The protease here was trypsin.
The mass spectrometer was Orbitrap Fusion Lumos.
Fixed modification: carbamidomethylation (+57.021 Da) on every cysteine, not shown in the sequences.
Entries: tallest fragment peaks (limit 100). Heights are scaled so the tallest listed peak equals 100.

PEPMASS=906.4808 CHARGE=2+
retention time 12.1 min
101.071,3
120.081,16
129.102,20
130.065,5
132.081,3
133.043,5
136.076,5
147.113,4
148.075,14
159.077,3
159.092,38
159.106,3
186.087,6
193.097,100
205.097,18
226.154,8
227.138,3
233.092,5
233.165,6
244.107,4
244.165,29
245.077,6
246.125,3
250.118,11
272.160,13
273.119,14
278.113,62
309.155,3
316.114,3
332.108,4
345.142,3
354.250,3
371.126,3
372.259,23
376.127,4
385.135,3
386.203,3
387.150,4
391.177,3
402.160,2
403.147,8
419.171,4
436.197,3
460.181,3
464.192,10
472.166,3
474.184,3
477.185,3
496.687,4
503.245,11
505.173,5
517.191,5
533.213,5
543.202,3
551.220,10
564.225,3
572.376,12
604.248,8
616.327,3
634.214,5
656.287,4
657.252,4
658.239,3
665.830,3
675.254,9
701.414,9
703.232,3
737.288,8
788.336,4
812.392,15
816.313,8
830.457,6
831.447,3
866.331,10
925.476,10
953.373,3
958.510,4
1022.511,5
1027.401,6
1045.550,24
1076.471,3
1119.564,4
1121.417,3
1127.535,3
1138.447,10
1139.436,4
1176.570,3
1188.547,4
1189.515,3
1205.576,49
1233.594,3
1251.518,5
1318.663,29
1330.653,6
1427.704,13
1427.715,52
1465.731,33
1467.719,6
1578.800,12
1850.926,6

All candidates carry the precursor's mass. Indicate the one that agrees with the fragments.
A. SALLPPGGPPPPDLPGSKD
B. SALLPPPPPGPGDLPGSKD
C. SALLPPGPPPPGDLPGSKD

A fits best. Ion matches (b and y): 12 for A, 8 for B and 9 for C.

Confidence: very high
Annotation: 1427.72 = y15 | 244.17 = a3 | 272.16 = b3 | 503.25 = y5 | 925.48 = y9 | 1330.65 = y14 | 1022.51 = y10 | 1119.56 = y11 | 616.33 = y6 | 159.08 = b2 | 1233.59 = y13 | 665.83 = y14++ | 831.45 = b18-NH3++ | 1176.57 = y12